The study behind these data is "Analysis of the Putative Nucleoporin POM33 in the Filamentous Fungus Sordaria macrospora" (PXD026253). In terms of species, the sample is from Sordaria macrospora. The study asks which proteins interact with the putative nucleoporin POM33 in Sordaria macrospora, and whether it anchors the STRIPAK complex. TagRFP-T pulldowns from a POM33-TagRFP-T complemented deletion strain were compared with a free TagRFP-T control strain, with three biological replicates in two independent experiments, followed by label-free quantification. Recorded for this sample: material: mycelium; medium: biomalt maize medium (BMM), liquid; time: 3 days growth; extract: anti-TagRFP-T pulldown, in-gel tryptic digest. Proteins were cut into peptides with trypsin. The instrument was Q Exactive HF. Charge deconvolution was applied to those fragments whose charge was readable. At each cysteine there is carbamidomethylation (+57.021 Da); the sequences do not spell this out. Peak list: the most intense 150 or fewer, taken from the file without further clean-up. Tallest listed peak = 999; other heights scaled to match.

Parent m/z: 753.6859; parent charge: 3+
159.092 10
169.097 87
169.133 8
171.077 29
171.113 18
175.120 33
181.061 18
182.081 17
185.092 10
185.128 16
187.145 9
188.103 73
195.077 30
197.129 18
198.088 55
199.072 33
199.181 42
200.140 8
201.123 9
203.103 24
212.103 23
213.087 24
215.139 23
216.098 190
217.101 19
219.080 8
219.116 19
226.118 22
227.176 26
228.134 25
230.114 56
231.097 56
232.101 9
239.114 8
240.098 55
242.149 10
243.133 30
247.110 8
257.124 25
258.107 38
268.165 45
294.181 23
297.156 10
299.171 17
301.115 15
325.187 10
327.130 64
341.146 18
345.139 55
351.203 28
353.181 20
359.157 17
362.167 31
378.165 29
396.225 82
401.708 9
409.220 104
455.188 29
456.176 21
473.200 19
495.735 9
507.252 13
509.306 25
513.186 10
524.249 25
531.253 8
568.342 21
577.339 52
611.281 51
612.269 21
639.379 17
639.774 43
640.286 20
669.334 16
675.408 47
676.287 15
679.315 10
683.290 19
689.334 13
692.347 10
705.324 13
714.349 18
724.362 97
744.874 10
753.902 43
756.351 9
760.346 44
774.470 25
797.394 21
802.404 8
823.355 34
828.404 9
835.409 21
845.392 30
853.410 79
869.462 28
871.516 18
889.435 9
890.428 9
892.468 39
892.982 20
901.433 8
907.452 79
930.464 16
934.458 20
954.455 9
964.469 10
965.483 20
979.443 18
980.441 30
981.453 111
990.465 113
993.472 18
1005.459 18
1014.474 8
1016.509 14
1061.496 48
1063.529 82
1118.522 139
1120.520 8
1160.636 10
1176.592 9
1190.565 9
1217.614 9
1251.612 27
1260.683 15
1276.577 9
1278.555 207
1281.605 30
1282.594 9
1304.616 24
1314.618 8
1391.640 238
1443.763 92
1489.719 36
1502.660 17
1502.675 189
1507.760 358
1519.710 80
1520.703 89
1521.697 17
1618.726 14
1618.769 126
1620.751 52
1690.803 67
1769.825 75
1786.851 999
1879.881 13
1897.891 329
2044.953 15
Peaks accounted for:
  175.12 y1 +R
  409.22 y3 +FS
  524.25 y4 +D
  611.28 y5 +S
  724.36 y6 +L
  853.41 y7 +E
  990.47 y8 +H
  495.74 y8(2+)
  1061.50 y9 +A
  531.25 y9(2+)
  1118.52 y10 +G
  1278.56 y11 +C
  639.77 y11(2+)
  1391.64 y12 +L
  1519.71 y13 +Q
  760.35 y13(2+)
  1618.77 y14 +V
  845.39 y15(2+) +A
  1786.85 y16 +P
  216.10 b2 +NT
  345.14 b3 +E
  473.20 b4 +Q
  835.41 y7-H2O
  1502.68 y13-NH3
  1769.83 y16-NH3
  1897.89 y17-NH3
  198.09 b2-H2O
  199.07 b2-NH3
  327.13 b3-H2O
  455.19 b4-H2O
  456.18 b4-NH3
  964.47 b9-NH3
  188.10 a2
  169.10 PA internal
  171.11 AV internal
  200.14 VQ-CO internal
  201.12 LS internal
  203.10 TE-CO internal
  213.09 TE-H2O internal
  215.14 EL-CO internal
  226.12 QP internal
  228.13 VQ internal
  230.11 EQ-CO internal
  231.10 TE internal
  240.10 EQ-H2O internal
  242.15 QL internal
  243.13 EL internal
  258.11 EQ internal
  268.17 PAV internal
  297.16 QPA internal
  299.17 AVQ internal
  341.15 TEQ-H2O internal
  359.16 TEQ internal
  396.23 QPAV internal
  509.31 PAVQL internal
  217.10 b2 iso1
  232.10 TE internal iso1
  1520.70 y13 iso1
  1521.70 y13 iso2
Peptide: NTEQPAVQLCGAHELSDFSR [99%]
Theoretical neutral mass: 2258.0386 Da
Precursor mass error: -1.2 ppm
Cleavages seen: 17 of 19
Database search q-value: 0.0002
From protein: Synaptobrevin homolog YKT6 (SMACR_01930, A0A8S8ZGL1)
Location: 11-30
Stretches of unproven order: N1-T2, F18-S19